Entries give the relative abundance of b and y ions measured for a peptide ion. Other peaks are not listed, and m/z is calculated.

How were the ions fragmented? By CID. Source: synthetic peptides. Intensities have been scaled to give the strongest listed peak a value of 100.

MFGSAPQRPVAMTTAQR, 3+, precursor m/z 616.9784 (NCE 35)
[
peak 175.119 1 (y1)
peak 187.611 1 (y3²⁺)
peak 238.135 1 (y4²⁺)
peak 279.116 9 (b2)
peak 303.178 1 (y2)
peak 336.138 2 (b3)
peak 354.179 1 (y6²⁺)
peak 374.215 1 (y3)
peak 389.697 1 (y7²⁺)
peak 423.170 2 (b4)
peak 438.213 2 (b8²⁺)
peak 439.232 1 (y8²⁺)
peak 475.262 2 (y4)
peak 486.740 1 (b9²⁺)
peak 487.758 1 (y9²⁺)
peak 494.207 9 (b5)
peak 536.274 3 (b10²⁺)
peak 565.809 2 (y10²⁺)
peak 571.792 2 (b11²⁺)
peak 591.260 1 (b6)
peak 629.838 1 (y11²⁺)
peak 678.364 100 (y12²⁺)
peak 687.836 2 (b13²⁺)
peak 707.350 2 (y6)
peak 713.883 23 (y13²⁺)
peak 719.318 1 (b7)
peak 738.360 1 (b14²⁺)
peak 773.879 1 (b15²⁺)
peak 778.388 5 (y7)
peak 837.908 1 (b16²⁺)
peak 875.419 1 (b8)
peak 877.456 1 (y8)
peak 974.509 2 (y9)
peak 1071.540 1 (b10)
peak 1142.578 1 (b11)
peak 1273.618 1 (b12)
]

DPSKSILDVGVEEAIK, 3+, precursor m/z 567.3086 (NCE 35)
[
peak 166.121 1 (y3²⁺)
peak 213.087 7 (b2)
peak 258.127 4 (b5²⁺)
peak 260.197 5 (y2)
peak 295.163 3 (y5²⁺)
peak 300.119 3 (b3)
peak 331.234 4 (y3)
peak 344.697 8 (y6²⁺)
peak 371.211 10 (b7²⁺)
peak 373.208 8 (y7²⁺)
peak 422.742 22 (y8²⁺)
peak 428.214 23 (b4)
peak 428.724 23 (b8²⁺)
peak 460.277 12 (y4)
peak 478.258 61 (b9²⁺)
peak 480.256 16 (y9²⁺)
peak 506.769 26 (b10²⁺)
peak 515.246 17 (b5)
peak 536.798 18 (y10²⁺)
peak 556.303 69 (b11²⁺)
peak 589.319 37 (y5)
peak 593.340 7 (y11²⁺)
peak 620.825 14 (b12²⁺)
peak 636.856 29 (y12²⁺)
peak 688.388 28 (y6)
peak 700.903 30 (y13²⁺)
peak 720.864 28 (b14²⁺)
peak 741.414 18 (b7)
peak 744.419 25 (y14²⁺)
peak 745.409 100 (y7)
peak 777.406 38 (b15²⁺)
peak 792.946 7 (y15²⁺)
peak 844.477 7 (y8)
peak 856.441 26 (b8)
peak 955.509 5 (b9)
peak 959.504 6 (y9)
peak 1012.531 6 (b10)
peak 1072.589 1 (y10)
peak 1111.599 1 (b11)
]

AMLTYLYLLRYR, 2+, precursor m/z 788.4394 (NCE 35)
[
peak 316.169 20 (b3)
peak 338.182 66 (y2)
peak 417.217 39 (b4)
peak 442.261 10 (y6²⁺)
peak 494.283 23 (y3)
peak 498.803 17 (y7²⁺)
peak 580.280 48 (b5)
peak 580.335 48 (y8²⁺)
peak 607.367 41 (y4)
peak 619.852 4 (b10²⁺)
peak 630.859 51 (y9²⁺)
peak 687.401 85 (y10²⁺)
peak 693.364 27 (b6)
peak 701.384 4 (b11²⁺)
peak 720.452 49 (y5)
peak 752.921 18 (y11²⁺)
peak 856.427 17 (b7)
peak 883.515 87 (y6)
peak 969.511 15 (b8)
peak 996.599 69 (y7)
peak 1082.595 6 (b9)
peak 1159.662 37 (y8)
peak 1238.697 100 (b10)
peak 1260.710 29 (y9)
peak 1373.794 35 (y10)
peak 1401.760 78 (b11)
peak 1504.834 1 (y11)
]

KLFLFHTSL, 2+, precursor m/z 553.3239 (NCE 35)
[
peak 219.134 14 (y2)
peak 229.124 1 (y4²⁺)
peak 242.186 23 (b2)
peak 320.182 14 (y3)
peak 325.207 1 (b5²⁺)
peak 389.255 11 (b3)
peak 393.737 18 (b6²⁺)
peak 432.734 2 (y7²⁺)
peak 444.261 68 (b7²⁺)
peak 457.241 63 (y4)
peak 487.777 100 (b8²⁺)
peak 489.276 5 (y8²⁺)
peak 502.339 34 (b4)
peak 604.309 43 (y5)
peak 649.407 43 (b5)
peak 717.393 25 (y6)
peak 786.466 59 (b6)
peak 864.461 74 (y7)
peak 887.514 24 (b7)
peak 974.546 5 (b8)
peak 977.545 61 (y8)
]

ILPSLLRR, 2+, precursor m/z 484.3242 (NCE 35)
[
peak 175.119 9 (y1)
peak 227.175 3 (b2)
peak 279.198 1 (y4²⁺)
peak 322.714 1 (y5²⁺)
peak 324.228 1 (b3)
peak 331.220 1 (y2)
peak 371.240 100 (y6²⁺)
peak 397.268 1 (b7²⁺)
peak 411.260 1 (b4)
peak 427.782 15 (y7²⁺)
peak 444.304 3 (y3)
peak 524.344 1 (b5)
peak 557.388 1 (y4)
peak 637.428 1 (b6)
peak 644.420 3 (y5)
peak 741.473 18 (y6)
peak 793.529 12 (b7)
peak 854.557 1 (y7)
]

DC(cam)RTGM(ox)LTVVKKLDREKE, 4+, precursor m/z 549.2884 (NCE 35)
[
peak 187.771 1 (y4³⁺)
peak 203.103 2 (y3²⁺)
peak 226.114 3 (y5³⁺)
peak 267.110 1 (b4²⁺)
peak 276.065 8 (b2)
peak 276.155 8 (y2)
peak 281.153 4 (y4²⁺)
peak 349.205 2 (y8³⁺)
peak 369.139 11 (b6²⁺)
peak 382.228 1 (y9³⁺)
peak 395.209 6 (y6²⁺)
peak 405.198 8 (y3)
peak 415.250 15 (y10³⁺)
peak 425.681 13 (b7²⁺)
peak 432.166 6 (b3)
peak 448.933 15 (y11³⁺)
peak 459.256 12 (y7²⁺)
peak 469.248 5 (b12³⁺)
peak 476.205 25 (b8²⁺)
peak 486.628 15 (y12³⁺)
peak 506.943 14 (b13³⁺)
peak 523.304 24 (y8²⁺)
peak 533.214 100 (b4)
peak 561.299 9 (y4)
peak 572.838 38 (y9²⁺)
peak 575.273 3 (b10²⁺)
peak 588.329 5 (y15³⁺)
peak 590.235 13 (b5)
peak 597.319 5 (b15³⁺)
peak 622.372 82 (y10²⁺)
peak 639.321 23 (b11²⁺)
peak 640.333 44 (b16³⁺)
peak 640.363 44 (y16³⁺)
peak 672.896 75 (y11²⁺)
peak 676.326 18 (y5)
peak 693.706 27 (y17³⁺)
peak 703.368 6 (b12²⁺)
peak 729.438 40 (y12²⁺)
peak 737.271 16 (b6)
peak 759.910 18 (b13²⁺)
peak 789.410 6 (y6)
peak 802.956 1 (y13²⁺)
peak 817.424 6 (b14²⁺)
peak 850.355 6 (b7)
peak 881.990 1 (y15²⁺)
peak 895.474 1 (b15²⁺)
peak 917.505 7 (y7)
peak 951.402 3 (b8)
peak 959.995 1 (b16²⁺)
peak 960.041 1 (y16²⁺)
peak 1024.043 1 (b17²⁺)
peak 1045.600 1 (y8)
peak 1050.471 1 (b9)
peak 1149.539 1 (b10)
peak 1243.737 1 (y10)
peak 1277.634 1 (b11)
]

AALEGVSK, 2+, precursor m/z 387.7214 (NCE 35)
[
peak 143.081 25 (b2)
peak 147.113 3 (y1)
peak 234.145 9 (y2)
peak 256.166 9 (b3)
peak 260.142 1 (y5²⁺)
peak 316.684 30 (y6²⁺)
peak 333.213 2 (y3)
peak 352.203 5 (y7²⁺)
peak 390.235 1 (y4)
peak 442.230 1 (b5)
peak 519.277 32 (y5)
peak 541.298 5 (b6)
peak 628.330 2 (b7)
peak 632.361 100 (y6)
peak 703.398 5 (y7)
]